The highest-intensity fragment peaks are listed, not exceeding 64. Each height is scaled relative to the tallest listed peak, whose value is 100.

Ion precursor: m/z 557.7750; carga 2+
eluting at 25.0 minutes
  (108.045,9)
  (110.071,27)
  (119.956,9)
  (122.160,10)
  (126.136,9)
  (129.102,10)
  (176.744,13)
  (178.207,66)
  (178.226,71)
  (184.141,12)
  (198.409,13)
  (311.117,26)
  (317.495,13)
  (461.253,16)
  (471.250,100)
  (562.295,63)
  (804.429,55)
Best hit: [+42.0106]-MHK[+114.0429]TASQR
Match confidence: almost certain
PTMs: acetylation on the N-terminus and a diglycine remnant of ubiquitin on K3
Chemical formula: C44H75N17O15S
Monoisotopic mass: 1113.5349 Da
Precursor mass error: +0.5 ppm
Cleavages seen: 4 of 7
Source protein: Baculoviral IAP repeat-containing protein 2 (BIRC2, Q13490)
Residues the ladder does not order: A5-R8
Labelled peaks: 461.253: y4; 562.295: y5; 804.429: y6; 471.250: y7^2; 311.117: b2; 110.071: H immonium

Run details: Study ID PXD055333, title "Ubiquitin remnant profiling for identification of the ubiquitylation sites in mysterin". The material is from Homo sapiens. The sample: strain: HEK293T; material: cells; genotype: mysterin RZ finger mutant (H4509A) overexpression; extract: K-ε-GG ubiquitin remnant peptide enrichment. Protein cleavage by trypsin. Setup: Orbitrap Fusion Lumos, HCD.